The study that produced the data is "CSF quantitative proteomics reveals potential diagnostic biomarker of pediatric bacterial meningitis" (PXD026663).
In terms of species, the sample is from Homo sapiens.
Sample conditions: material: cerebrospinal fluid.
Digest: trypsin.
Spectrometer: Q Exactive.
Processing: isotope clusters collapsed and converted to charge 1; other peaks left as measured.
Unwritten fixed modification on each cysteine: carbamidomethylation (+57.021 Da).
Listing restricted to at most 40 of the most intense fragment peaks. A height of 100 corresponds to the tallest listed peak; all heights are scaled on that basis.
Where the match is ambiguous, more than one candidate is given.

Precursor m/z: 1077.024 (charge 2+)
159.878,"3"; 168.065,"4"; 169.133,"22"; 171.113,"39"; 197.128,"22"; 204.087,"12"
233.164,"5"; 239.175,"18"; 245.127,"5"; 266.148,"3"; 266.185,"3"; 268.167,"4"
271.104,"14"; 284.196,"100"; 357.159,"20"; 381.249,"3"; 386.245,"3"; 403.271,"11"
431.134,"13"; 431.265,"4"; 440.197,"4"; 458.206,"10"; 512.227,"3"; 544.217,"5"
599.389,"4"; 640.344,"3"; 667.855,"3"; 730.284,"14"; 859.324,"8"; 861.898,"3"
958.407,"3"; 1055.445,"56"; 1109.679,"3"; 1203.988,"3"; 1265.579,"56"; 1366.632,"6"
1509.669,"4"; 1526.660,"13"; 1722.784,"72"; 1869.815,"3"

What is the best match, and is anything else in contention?
GLLFPVCTPLPVEGELCHD [99%]

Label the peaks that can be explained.
169.13  int PV-28
171.11  b2
197.13  int PV
245.13  int FP
266.19  b3-18
271.10  y2
284.20  b3
357.16  int PVC
403.27  a4
431.13  y3
431.27  b4
458.21  int PVCT
544.22  y4
730.28  y6
859.32  y7
861.90  y15(2+)
1055.45  y9
1265.58  y11
1366.63  y12
1526.66  y13
1722.78  y15

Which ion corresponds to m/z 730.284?
The ion at m/z 730.284 is y6, corresponding to the last 6 residues (GELCHD), charge 1+.

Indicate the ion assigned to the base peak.
m/z 284.196 is b3: the first 3 residues (GLL), charge 1+.

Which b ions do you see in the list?
b2, b3 and b4.